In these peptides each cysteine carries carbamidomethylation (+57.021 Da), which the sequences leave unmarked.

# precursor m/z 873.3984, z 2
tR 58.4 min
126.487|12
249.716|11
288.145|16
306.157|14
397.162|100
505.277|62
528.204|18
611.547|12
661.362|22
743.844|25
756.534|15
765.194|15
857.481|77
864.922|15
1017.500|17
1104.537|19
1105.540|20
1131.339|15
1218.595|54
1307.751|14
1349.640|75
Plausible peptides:
1. VCHMNSCPVGVTTQR	firm, 99%
Mods: only the fixed ones
Elemental formula: C69H116N24O23S3
Monoisotopic mass: 1744.7807 Da
Mass error: +0.9 ppm
Explained intensity: 78%
Cleavages seen: 8 of 14
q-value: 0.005
Neutral mass: 1744.782 Da
Interpreted peaks:
397.162: b3
505.277: y4
528.204: b4
661.362: y6
743.844: y13^2+
857.481: y8
1017.500: y9
1104.537: y10
1105.540: y10 isotope
1218.595: y11
1349.640: y12

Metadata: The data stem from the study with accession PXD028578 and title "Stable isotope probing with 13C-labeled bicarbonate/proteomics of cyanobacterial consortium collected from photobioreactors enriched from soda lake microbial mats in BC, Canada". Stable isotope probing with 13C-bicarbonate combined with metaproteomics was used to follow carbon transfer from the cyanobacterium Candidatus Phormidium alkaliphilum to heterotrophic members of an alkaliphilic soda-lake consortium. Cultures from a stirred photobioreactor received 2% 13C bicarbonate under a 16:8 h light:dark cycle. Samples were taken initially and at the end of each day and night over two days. Sample details: organism: cyanobacterial consortium (Candidatus Phormidium alkaliphilum with heterotrophic bacteria); material: cell pellet; treatment: 13C-bicarbonate (2% 13C); setting: stirred photobioreactor, 16:8 h light:dark. For digestion, trypsin was used. Acquisition details: instrument Q Exactive, fragmentation HCD.